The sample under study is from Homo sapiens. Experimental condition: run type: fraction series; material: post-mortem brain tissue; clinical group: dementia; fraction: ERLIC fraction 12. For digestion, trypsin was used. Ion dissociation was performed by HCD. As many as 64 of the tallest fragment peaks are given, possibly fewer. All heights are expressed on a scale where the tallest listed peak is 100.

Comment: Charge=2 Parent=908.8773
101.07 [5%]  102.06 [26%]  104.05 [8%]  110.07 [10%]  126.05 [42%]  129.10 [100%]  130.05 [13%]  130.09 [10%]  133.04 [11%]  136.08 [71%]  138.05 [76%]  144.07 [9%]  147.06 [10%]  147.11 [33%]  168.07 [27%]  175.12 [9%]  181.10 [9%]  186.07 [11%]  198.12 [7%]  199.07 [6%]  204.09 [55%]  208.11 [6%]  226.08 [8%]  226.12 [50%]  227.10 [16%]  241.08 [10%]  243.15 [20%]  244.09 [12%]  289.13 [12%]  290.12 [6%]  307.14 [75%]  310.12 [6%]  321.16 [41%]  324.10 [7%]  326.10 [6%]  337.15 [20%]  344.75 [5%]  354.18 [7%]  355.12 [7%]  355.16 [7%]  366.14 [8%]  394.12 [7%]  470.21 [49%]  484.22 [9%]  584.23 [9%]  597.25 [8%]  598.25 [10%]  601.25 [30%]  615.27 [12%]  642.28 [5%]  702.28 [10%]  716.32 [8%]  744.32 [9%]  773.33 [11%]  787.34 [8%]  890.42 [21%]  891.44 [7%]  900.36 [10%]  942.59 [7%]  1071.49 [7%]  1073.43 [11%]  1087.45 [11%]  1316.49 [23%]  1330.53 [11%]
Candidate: [+42.0106]-SENKNEGQDATMYC[+57.0215]K, 0.98
Formula: C72H113N21O30S2 | Monoisotopic mass: 1815.7404 Da | Protein: Neuroplastin (NPTN, Q9Y639) | Observed mass: 1815.740 Da | Order not fixed by the main ion series: E2-N5, G7-D9
Fragment annotation: y1-18 (129.10), y2 (307.14), imm. Y (136.08), y3 (470.21), y1 (147.11), y4 (601.25), a1 (102.06), b1 (130.05), b5 (615.27), y2-18 (289.13), y9 (1073.43), imm. C(cam) (133.04), y6 (773.33), b12-17 (1330.53), y1-17 (130.09), prec-17^2+ (900.36), y5 (702.28), b2-18 (241.08), b5-17 (598.25), b6 (744.32), y4-17 (584.23), imm. M (104.05), b5-18 (597.25), a6 (716.32), b3-18 (355.12), y2-17 (290.12), imm. Q (101.07)